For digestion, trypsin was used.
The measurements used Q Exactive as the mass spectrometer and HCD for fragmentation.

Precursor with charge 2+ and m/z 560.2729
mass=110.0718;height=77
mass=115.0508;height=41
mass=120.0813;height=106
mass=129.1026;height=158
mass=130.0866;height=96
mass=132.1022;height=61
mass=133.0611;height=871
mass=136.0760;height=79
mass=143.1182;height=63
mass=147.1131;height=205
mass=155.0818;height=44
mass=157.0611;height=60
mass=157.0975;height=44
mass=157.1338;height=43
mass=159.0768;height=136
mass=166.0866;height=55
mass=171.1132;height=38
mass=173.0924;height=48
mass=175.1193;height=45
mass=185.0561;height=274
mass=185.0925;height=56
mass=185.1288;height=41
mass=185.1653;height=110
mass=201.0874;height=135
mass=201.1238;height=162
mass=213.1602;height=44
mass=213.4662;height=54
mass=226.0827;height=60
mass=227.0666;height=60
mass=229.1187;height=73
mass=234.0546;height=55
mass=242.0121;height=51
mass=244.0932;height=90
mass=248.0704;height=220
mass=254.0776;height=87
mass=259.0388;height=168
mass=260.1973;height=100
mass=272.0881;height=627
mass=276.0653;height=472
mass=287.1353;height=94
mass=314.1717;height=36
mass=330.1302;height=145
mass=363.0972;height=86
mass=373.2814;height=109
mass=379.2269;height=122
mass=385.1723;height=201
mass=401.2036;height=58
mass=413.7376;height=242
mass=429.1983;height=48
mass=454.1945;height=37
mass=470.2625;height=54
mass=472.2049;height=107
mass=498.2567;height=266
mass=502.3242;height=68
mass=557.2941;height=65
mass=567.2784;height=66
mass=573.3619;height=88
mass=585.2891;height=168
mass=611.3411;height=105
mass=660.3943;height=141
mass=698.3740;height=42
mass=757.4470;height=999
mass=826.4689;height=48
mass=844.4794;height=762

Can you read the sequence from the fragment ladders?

With a charge of 2+, the precursor at m/z 560.2729 amounts to 1118.531 Da as a neutral molecule.

We read the y series from the C-terminus, starting from water plus a proton (19.018):
y1 147.1131: +128.0953 = K
y2 260.1973: +113.0842 = L/I
y3 373.2814: +113.0841 = L/I
y4 502.3242: +129.0428 = E
y5 573.3619: +71.0377 = A
y6 660.3943: +87.0324 = S
y7 757.4470: +97.0527 = P
y8 844.4794: +87.0324 = S
End of the y ladder to MH+: 275.06 = tentatively C(+57.02) + D, order unknown

We read the b series from the N-terminus, starting from a proton (1.007):
b2 276.0653: +275.0580 = tentatively C(+57.02) + D, order unknown
b3 363.0972: +87.0319 = S

Result: {275.0580}SPSAELLK, incomplete where a mass is shown. Read L as L or I.

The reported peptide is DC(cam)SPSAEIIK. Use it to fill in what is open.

DC(cam) accounts for the 275.0580 gap (calc. 275.058).
The peptide's calculated mass is 1118.528 Da.

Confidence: 0.99
Fragment ions: y1+ (147.1131), y2+ (260.1973), y3+ (373.2814), y4+ (502.3242), y5+ (573.3619), y6+ (660.3943), y7+ (757.4470), y7++ (379.2269), y8+ (844.4794), b2+ (276.0653), b3+ (363.0972), y1-H2O+ (129.1026), y1-NH3+ (130.0866), y8-H2O+ (826.4689), y8-H2O++ (413.7376), a2+ (248.0704), int. SP-CO (157.0975), int. SA (159.0768), int. AE-CO (173.0924), int. SP (185.0925), int. AE (201.0874), int. AEI (314.1717), int. PSAE (385.1723), int. SAEI (401.2036), int. PSAEI (498.2567), int. PSAEII (611.3411)